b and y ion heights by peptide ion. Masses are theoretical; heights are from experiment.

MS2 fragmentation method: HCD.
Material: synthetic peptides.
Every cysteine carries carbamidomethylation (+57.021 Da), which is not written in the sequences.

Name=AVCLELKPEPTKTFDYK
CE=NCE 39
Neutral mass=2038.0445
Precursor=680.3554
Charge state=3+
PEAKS
1) {147.113, 0.445} y1
2) {171.113, 0.430} b2
3) {310.176, 1.000} y2
4) {331.143, 0.414} b3
5) {425.203, 0.204} y3
6) {444.228, 0.038} b4
7) {456.255, 0.029} b8(2+)
8) {500.261, 0.059} y8(2+)
9) {572.271, 0.131} y4
10) {573.270, 0.072} b5
11) {613.309, 0.049} y10(2+)
12) {673.319, 0.275} y5
13) {677.356, 0.047} y11(2+)
14) {686.354, 0.020} b6
15) {733.898, 0.008} y12(2+)
16) {734.397, 0.008} b13(2+)
17) {801.414, 0.171} y6
18) {854.961, 0.009} y14(2+)
19) {865.445, 0.014} b15(2+)
20) {902.462, 0.052} y7
21) {911.502, 0.010} b8
22) {999.515, 0.417} y8
23) {1040.544, 0.007} b9
24) {1128.557, 0.033} y9
25) {1225.610, 0.352} y10
26) {1353.705, 0.044} y11
27) {1466.789, 0.011} y12
28) {1467.788, 0.011} b13
29) {1595.832, 0.009} y13
//

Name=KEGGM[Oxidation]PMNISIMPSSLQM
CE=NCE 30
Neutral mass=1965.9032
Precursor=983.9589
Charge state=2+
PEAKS
1) {150.058, 0.034} y1
2) {278.117, 0.347} y2
3) {391.201, 0.064} y3
4) {478.233, 0.052} y4
5) {487.725, 0.029} b9(2+)
6) {519.223, 0.181} b5
7) {531.241, 0.051} b10(2+)
8) {587.783, 0.087} b11(2+)
9) {616.276, 0.025} b6
10) {653.304, 0.102} b12(2+)
11) {662.318, 1.000} y6
12) {701.830, 0.030} b13(2+)
13) {745.346, 0.030} b14(2+)
14) {747.316, 0.079} b7
15) {788.862, 0.019} b15(2+)
16) {793.358, 0.341} y7
17) {845.404, 0.024} b16(2+)
18) {861.359, 0.090} b8
19) {974.443, 0.262} b9
20) {993.474, 0.022} y9
21) {1061.475, 0.099} b10
22) {1174.559, 0.361} b11
23) {1305.600, 0.558} b12
//

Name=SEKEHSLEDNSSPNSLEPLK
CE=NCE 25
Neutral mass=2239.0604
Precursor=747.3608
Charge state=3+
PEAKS
1) {147.113, 0.109} y1
2) {217.082, 0.104} b2
3) {260.197, 0.031} y2
4) {349.659, 0.040} b6(2+)
5) {357.250, 0.382} y3
6) {406.201, 0.049} b7(2+)
7) {449.256, 0.644} y8(2+)
8) {470.722, 0.099} b8(2+)
9) {486.292, 0.093} y4
10) {492.772, 0.161} y9(2+)
11) {528.236, 0.223} b9(2+)
12) {585.257, 0.210} b10(2+)
13) {611.278, 0.114} b5
14) {628.773, 0.317} b11(2+)
15) {672.289, 0.501} b12(2+)
16) {686.408, 0.055} y6
17) {698.310, 0.039} b6
18) {715.344, 0.097} y13(2+)
19) {800.451, 0.081} y7
20) {811.394, 0.056} b7
21) {815.402, 0.059} y15(2+)
22) {897.504, 1.000} y8
23) {940.437, 0.059} b8
24) {942.416, 0.207} b17(2+)
25) {948.453, 0.121} y17(2+)
26) {984.536, 0.238} y9
27) {1071.568, 0.112} y10
28) {1169.507, 0.055} b10
29) {1256.539, 0.045} b11
30) {1343.571, 0.149} b12
//

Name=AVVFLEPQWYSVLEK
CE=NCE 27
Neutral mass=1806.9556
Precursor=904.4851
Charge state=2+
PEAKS
1) {147.113, 0.020} y1
2) {171.113, 0.177} b2
3) {270.181, 0.339} b3
4) {276.155, 0.030} y2
5) {417.250, 0.197} b4
6) {488.308, 0.024} y4
7) {526.774, 0.002} y8(2+)
8) {530.334, 0.137} b5
9) {575.301, 0.136} y9(2+)
10) {639.822, 0.013} y10(2+)
11) {659.376, 0.119} b6
12) {696.364, 0.007} y11(2+)
13) {738.403, 0.065} y6
14) {756.429, 0.002} b7
15) {769.898, 0.025} y12(2+)
16) {819.432, 0.013} y13(2+)
17) {884.488, 0.004} b8
18) {924.483, 0.059} y7
19) {1052.541, 0.020} y8
20) {1070.567, 0.008} b9
21) {1149.594, 1.000} y9
22) {1233.630, 0.006} b10
23) {1278.636, 0.314} y10
24) {1391.721, 0.173} y11
25) {1532.815, 0.002} b13
26) {1538.789, 0.110} y12
27) {1637.857, 0.018} y13
28) {1661.857, 0.002} b14
//

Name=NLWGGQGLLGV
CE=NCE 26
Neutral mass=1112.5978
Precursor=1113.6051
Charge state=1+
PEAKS
1) {228.134, 0.073} b2
2) {288.192, 0.041} y3
3) {401.276, 0.040} y4
4) {414.214, 0.280} b3
5) {458.297, 0.058} y5
6) {471.235, 0.116} b4
7) {528.257, 0.079} b5
8) {586.356, 0.150} y6
9) {643.377, 0.216} y7
10) {656.315, 0.378} b6
11) {700.399, 0.468} y8
12) {713.337, 0.371} b7
13) {826.421, 1.000} b8
14) {886.478, 0.633} y9
15) {939.505, 0.966} b9
16) {996.526, 0.246} b10
17) {999.562, 0.068} y10
//